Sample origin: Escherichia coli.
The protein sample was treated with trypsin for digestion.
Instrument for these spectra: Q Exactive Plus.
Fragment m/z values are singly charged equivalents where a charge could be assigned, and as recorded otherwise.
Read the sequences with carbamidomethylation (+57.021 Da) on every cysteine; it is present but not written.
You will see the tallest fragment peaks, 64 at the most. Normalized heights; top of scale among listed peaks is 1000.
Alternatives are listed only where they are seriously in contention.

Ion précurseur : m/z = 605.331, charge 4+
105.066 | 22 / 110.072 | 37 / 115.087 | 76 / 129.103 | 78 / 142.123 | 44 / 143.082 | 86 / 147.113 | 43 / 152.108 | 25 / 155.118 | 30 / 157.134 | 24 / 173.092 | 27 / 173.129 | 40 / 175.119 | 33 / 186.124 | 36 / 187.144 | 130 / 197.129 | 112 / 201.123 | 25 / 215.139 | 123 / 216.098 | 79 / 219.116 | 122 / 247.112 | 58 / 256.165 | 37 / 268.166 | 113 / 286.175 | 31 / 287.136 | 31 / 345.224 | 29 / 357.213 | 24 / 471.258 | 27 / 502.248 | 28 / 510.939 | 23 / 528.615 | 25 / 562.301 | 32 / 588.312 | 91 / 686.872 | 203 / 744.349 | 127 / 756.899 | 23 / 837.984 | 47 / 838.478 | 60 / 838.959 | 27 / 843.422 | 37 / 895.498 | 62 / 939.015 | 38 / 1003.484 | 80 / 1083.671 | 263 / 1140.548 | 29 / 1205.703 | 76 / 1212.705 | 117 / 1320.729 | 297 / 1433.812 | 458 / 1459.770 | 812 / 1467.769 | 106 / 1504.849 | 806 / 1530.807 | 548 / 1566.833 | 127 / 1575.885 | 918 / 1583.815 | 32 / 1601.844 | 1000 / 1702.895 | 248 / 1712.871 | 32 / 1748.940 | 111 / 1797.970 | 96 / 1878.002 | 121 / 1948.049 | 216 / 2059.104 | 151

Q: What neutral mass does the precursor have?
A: Mass (neutral) 2417.295 Da, computed as (m/z − 1.00728) × 4.

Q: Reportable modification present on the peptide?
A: No reportable modification.

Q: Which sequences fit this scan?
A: AAISQASDVAALDNVRVEYLGKK
Est. probability: 99%
Also possible: none

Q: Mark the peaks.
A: 1575.89 y14 | 1504.85 y13 | 1433.81 y12 | 1320.73 y11 | 1948.05 y18 | 2059.10 y19-NH3 | 744.35 b8 | 143.08 b2 | 129.10 y1-H2O | 115.09 a2 | 1205.70 y10 | 895.50 y16²⁺ | 838.48 y15²⁺+i | 837.98 y15²⁺ | 147.11 y1 | 939.02 y17²⁺ | 843.42 b9 | 256.17 b3 | 287.14 int SQA | 471.26 b5

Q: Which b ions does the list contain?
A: b2, b3, b5, b8 and b9.

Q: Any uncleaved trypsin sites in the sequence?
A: 2, namely after R16 and K22.

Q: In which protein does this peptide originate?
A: Phenylalanine--tRNA ligase alpha subunit (pheS, P67037), residues 13 to 35.

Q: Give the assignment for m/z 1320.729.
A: m/z 1320.729 is identified as y11, representing the last 11 residues (DNVRVEYLGKK), charge 1+.